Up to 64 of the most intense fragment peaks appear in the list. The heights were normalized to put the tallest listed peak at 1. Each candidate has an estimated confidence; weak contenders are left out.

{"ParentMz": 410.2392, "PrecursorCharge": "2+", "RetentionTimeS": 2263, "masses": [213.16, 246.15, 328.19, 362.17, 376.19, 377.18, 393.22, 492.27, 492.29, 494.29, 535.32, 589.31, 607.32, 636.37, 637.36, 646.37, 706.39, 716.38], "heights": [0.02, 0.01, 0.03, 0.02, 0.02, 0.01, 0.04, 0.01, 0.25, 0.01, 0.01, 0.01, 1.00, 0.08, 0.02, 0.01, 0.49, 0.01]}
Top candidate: IVDVFAR
Chance of being right: 0.95
Alternatives: none
Modified residues: none
Chemical formula: C38H62N10O10
Share of listed intensity explained: 91%
Backbone bonds with an ion: 4 of 6
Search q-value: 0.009
Protein's organism: Candidatus Lokiarchaeum
Precursor neutral mass: 818.464 Da
Assignments:
* 393.22 = y(3)
* 492.29 = y(4)
* 607.32 = y(5)
* 706.39 = y(6)
* 213.16 = b(2)
* 328.19 = b(3)
* 376.19 = y(3)-NH3
* 589.31 = y(5)-H2O
* 362.17 = int. DVF

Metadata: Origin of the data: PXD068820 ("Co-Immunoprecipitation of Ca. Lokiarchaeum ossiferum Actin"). In terms of species, the sample is from Candidatus Lokiarchaeum ossiferum. Conditions of this sample: material: formaldehyde-crosslinked cell lysate; treatment: anti-Lokiactin antibody pull-down; extract: immunoprecipitation, on-bead digest. Protease for the digest: trypsin. The measurements were made on timsTOF HT.